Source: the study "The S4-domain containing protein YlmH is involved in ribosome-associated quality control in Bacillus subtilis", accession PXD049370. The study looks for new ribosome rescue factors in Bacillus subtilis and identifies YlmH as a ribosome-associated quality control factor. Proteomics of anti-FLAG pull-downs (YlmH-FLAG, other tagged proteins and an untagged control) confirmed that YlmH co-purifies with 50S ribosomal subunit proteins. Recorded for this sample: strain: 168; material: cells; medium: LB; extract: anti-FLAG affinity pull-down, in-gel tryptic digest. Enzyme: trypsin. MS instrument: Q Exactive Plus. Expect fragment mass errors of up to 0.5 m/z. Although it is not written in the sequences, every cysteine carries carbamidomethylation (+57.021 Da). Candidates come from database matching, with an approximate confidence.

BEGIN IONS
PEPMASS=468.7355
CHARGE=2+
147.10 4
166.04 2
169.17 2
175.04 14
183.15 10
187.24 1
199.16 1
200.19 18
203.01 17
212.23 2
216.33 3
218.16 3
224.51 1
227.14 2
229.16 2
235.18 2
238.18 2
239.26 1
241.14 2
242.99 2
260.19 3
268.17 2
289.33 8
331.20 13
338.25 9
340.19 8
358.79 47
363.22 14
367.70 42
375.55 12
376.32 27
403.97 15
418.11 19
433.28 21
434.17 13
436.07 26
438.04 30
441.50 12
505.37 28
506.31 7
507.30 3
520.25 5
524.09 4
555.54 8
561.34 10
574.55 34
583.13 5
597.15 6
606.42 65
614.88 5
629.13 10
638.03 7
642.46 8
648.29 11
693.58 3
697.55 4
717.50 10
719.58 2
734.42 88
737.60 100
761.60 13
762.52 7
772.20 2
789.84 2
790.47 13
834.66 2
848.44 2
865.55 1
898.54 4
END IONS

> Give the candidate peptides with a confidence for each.
AMQMVSAAK
Estimated probability: 0.99
Next best: nothing close

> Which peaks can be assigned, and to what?
mz,ion
147.10,y1
175.04,a2
200.19,y2-H2O
203.01,b2
218.16,y2
289.33,y3
331.20,b3
358.79,y7-H2O++
367.70,y7++
376.32,y4
433.28,y8++
561.34,b5
606.42,y6
648.29,b6
717.50,y7-NH3
734.42,y7
790.47,b8
848.44,y8-NH3

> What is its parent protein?
ATP synthase gamma chain (atpG, P37810), residues 23 to 31.

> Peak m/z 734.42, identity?
The peak at m/z 734.42 is assigned to y7, which represents the last 7 residues (QMVSAAK), charge 1+.

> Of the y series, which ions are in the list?
y1, y2, y3, y4, y6, y7 and y8.